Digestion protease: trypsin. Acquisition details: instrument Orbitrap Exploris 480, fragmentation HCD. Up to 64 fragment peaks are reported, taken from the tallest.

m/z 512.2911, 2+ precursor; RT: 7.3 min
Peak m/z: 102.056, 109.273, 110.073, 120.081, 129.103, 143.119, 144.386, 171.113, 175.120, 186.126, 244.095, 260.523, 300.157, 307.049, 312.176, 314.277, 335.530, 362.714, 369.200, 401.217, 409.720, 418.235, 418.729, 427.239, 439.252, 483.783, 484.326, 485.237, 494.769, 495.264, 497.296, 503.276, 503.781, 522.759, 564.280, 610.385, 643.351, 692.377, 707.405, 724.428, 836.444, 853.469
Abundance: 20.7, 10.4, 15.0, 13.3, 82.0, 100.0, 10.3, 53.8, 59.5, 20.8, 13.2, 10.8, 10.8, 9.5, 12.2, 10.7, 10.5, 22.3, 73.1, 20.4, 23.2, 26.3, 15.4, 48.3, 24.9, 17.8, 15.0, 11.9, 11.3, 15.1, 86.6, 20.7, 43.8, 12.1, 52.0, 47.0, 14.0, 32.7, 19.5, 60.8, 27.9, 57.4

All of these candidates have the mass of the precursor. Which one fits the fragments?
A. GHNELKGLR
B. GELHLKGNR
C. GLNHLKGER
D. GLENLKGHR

(D)
In terms of matched b and y ions, the counts are 2 for A, 5 for B, 5 for C and 12 for D.

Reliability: secure
Assignments: 102.056 imm(E); 110.073 imm(H); 143.119 a2; 171.113 b2; 175.120 y1; 186.126 internal KG; 244.095 internal EN; 300.157 b3; 312.176 y2; 362.714 y6++; 369.200 y3; 418.235 y7-H2O++; 418.729 y7-NH3++; 427.239 y7++; 483.783 y8++; 497.296 y4; 503.276 precursor-H2O++; 503.781 precursor-NH3++; 610.385 y5; 707.405 y6-NH3; 724.428 y6; 836.444 y7-NH3; 853.469 y7